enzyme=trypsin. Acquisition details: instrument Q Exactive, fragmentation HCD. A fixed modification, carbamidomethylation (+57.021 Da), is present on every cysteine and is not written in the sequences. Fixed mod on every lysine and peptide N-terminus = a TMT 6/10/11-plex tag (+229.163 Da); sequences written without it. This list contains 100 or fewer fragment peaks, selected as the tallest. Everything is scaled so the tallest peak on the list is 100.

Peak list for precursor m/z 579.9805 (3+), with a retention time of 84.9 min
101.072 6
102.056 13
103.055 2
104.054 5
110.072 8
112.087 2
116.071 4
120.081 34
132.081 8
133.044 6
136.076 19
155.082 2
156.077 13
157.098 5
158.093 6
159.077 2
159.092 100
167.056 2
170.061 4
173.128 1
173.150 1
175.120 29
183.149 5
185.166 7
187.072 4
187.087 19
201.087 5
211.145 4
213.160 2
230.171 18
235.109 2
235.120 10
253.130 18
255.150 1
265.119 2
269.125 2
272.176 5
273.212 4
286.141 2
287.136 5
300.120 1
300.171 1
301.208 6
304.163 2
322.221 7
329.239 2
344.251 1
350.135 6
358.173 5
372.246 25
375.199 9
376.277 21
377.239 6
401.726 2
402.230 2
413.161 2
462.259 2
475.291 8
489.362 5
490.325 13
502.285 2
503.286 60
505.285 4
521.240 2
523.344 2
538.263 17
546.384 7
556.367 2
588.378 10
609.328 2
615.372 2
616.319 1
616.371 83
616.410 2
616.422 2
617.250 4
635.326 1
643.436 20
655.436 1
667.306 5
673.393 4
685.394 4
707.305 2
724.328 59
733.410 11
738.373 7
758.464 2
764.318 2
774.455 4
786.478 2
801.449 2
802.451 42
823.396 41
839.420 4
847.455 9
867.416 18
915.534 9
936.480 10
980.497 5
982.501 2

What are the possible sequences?
AAMIWIVGEYAER, very high, 99%

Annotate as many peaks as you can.
y(1) 175.120
y(2) 304.163
y(3) 375.199
y(4) 538.263
y(5) 667.306
y(6) 724.328
y(7) 823.396
y(8) 936.480
b(1) 301.208
b(2) 372.246
b(3) 503.286
b(4) 616.371
b(5) 802.451
b(6) 915.534
y(1)-17 158.093
y(2)-17 287.136
y(3)-17 358.173
y(4)-17 521.240
y(6)-17 707.305
a(1) 273.212
a(2) 344.251
a(3) 475.291
a(4) 588.378
a(5) 774.455
internal VG 157.098
internal GE-28 159.077
internal IV-28 185.166
internal GE 187.072
internal AE 201.087
internal IV 213.160
internal YA 235.109
internal IW-28 272.176
internal VGE 286.141
internal IW 300.171
internal GEY 350.135
E immonium 102.056
M immonium 104.054
R-17 immonium 112.087
Y immonium 136.076
W immonium 159.092
cleaved tag 230.171

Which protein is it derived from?
AP complex subunit beta (AP1B1, A0A669C5R2), residues 463 to 475 (shared; other genes: 1).

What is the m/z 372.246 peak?
Assignment for m/z 372.246: b(2), i.e. the first 2 residues (AA), charge 1+.